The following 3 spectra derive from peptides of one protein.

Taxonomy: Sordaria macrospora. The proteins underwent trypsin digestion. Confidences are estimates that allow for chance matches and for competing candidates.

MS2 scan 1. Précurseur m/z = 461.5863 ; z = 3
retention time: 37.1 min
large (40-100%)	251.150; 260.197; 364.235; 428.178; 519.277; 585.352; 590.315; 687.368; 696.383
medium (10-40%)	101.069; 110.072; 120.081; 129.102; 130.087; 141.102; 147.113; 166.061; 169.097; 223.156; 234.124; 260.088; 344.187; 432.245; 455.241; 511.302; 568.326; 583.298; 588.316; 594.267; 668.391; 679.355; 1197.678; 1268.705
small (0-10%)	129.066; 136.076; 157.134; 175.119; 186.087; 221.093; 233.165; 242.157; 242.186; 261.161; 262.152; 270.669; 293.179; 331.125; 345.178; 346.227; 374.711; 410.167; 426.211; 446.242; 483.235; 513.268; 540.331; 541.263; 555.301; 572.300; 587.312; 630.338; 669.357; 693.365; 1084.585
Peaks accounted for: 147.113 y1 +K, 260.197 y2 +L, 432.245 y4 +GD, 519.277 y5 +S, 590.315 y6 +A, 687.368 y7 +P, 344.187 y7++, 251.150 b2 +IH, 364.235 b3 +I, 511.302 b4 +F, 568.326 b5 +G, 696.383 b6 +Q, 129.102 y1-H2O, 130.087 y1-NH3, 242.186 y2-H2O, 572.300 y6-H2O, 669.357 y7-H2O, 346.227 b3-H2O, 679.355 b6-NH3, 223.156 a2, 540.331 a5, 668.391 a6, 141.102 int(PA-CO), 169.097 int(PA), 186.087 int(GQ), 233.165 int(IF-CO), 260.088 int(SGD), 261.161 int(IF), 331.125 int(ASGD), 428.178 int(PASGD), 446.242 int(IFGQ), 455.241 int(HIFG), 541.263 int(PASGDL), 101.069 imm Q, 110.072 imm H, 120.081 imm F
Potential peptides:
- IHIFGQPASGDLK, probability 0.99

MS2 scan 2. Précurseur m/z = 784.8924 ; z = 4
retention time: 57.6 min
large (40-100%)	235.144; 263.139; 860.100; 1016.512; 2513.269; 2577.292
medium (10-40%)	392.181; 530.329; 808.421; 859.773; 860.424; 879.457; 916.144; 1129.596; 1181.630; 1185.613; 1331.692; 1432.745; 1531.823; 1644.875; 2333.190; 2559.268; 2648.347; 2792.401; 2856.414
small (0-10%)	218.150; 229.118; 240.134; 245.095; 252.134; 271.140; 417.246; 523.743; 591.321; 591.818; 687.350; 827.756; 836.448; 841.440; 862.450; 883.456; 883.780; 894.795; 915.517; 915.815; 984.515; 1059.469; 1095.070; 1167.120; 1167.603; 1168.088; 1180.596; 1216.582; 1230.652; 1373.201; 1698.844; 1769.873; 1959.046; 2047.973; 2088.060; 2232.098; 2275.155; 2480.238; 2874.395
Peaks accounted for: 218.150 y2 +AK, 417.246 y4 +AQ, 530.329 y5 +L, 808.421 y7 +YD, 879.457 y8 +A, 1016.512 y9 +H, 1129.596 y10 +I, 1230.652 y11 +T, 1331.692 y12 +T, 1432.745 y13 +T, 1531.823 y14 +V, 1644.875 y15 +L, 915.517 y17++ +GK, 1959.046 y18 +E, 2088.060 y19 +E, 1095.070 y20++ +T, 2333.190 y22 +GS, 1167.120 y22++, 2480.238 y23 +M(+15.99), 2577.292 y24 +P, 859.773 y24+++, 2648.347 y25 +A, 883.456 y25+++, 1373.201 y26++ +P, 915.815 y26+++, 2874.395 y27 +E, 263.139 b2 +YV, 392.181 b3 +E, 2559.268 y24-H2O, 2856.414 y27-H2O, 235.144 a2, 229.118 int(VE), 245.095 int(PM(+15.99)), 271.140 int(AQA), 860.100 y24+++ iso1, 916.144 y26+++ iso1
Potential peptides:
- YVEPAPM(+15.99)GSTEEGKLVTTTIHAYDLAQAK, probability 0.99

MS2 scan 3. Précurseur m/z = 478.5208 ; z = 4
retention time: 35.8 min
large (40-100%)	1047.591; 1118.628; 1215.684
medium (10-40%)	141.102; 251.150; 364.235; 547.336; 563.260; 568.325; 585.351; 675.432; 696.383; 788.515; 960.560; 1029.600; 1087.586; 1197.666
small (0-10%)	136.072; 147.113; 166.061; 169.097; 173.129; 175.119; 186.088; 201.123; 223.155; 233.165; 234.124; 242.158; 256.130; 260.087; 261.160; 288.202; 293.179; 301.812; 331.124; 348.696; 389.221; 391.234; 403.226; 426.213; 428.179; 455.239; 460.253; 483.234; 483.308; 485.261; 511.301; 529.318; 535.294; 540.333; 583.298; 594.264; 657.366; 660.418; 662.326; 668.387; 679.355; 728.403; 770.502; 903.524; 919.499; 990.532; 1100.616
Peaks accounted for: 147.113 y1 +K, 391.234 y3 +PF, 547.336 y4 +R, 675.432 y5 +K, 788.515 y6 +L, 960.560 y8 +GD, 1047.591 y9 +S, 1118.628 y10 +A, 1215.684 y11 +P, 251.150 b2 +IH, 364.235 b3 +I, 511.301 b4 +F, 568.325 b5 +G, 696.383 b6 +Q, 348.696 b6++, 1100.616 y10-H2O, 1197.666 y11-H2O, 679.355 b6-NH3, 223.155 a2, 483.308 a4, 540.333 a5, 668.387 a6, 141.102 int(PA-CO), 169.097 int(PA), 186.088 int(GQ), 233.165 int(IF-CO), 256.130 int(PAS), 260.087 int(SGD), 261.160 int(IF), 331.124 int(ASGD), 428.179 int(PASGD), 455.239 int(HIFG)
Potential peptides:
- IHIFGQPASGDLKRPFK, probability 0.99

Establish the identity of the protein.
PHO88 protein (SMACR_08796, A0A8S8ZDN2).

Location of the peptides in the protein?
YVEPAPMGSTEEGKLVTTTIHAYDLAQAK (67-95), IHIFGQPASGDLK (140-152), IHIFGQPASGDLKRPFK (140-156).

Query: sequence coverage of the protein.
The coverage comes to 46 of 191 residues, or 24%.